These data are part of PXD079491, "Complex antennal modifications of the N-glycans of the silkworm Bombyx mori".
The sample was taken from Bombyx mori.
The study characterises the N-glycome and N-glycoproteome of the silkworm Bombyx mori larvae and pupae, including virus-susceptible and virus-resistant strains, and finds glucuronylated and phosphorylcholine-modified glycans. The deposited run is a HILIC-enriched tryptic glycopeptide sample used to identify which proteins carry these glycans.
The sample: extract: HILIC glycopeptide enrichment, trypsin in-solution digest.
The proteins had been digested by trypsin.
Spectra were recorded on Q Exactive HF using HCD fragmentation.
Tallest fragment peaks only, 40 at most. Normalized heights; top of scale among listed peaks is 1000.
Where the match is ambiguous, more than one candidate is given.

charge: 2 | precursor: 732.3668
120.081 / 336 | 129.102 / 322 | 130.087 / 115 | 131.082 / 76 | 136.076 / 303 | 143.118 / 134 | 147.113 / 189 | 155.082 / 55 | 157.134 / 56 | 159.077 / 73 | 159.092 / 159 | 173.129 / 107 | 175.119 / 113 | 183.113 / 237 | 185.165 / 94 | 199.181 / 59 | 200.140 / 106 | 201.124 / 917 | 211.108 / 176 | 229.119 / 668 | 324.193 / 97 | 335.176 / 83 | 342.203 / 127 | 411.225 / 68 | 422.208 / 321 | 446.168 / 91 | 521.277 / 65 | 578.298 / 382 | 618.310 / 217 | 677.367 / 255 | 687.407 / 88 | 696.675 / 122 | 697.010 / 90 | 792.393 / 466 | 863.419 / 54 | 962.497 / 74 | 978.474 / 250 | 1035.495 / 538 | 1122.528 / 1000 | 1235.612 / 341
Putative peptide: EVISGWDVGVSGMK
ID confidence: 99%
PTMs: none
Chemical formula: C64H102N16O21S
Monoisotopic mass: 1462.7126 Da
Mass error: +4.4 ppm
Matched intensity: 76%
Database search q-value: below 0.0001
Protein match: FK506-binding protein (FKBP45, Q4JI71)
Location: 349-362
Organism: Bombyx mori
Fragment matches: 129.10: y1-H2O, 130.09: y1-NH3, 147.11: y1, 159.09: Imm-W, 201.12: a2, 211.11: b2-H2O, 229.12: b2, 324.19: b3-H2O, 335.18: y3, 342.20: b3, 411.23: b4-H2O, 422.21: y4, 446.17: internal-SGWD, 521.28: y5, 578.30: y6, 618.31: y12^2, 677.37: y7, 792.39: y8, 978.47: y9, 1035.50: y10, 1122.53: y11, 1235.61: y12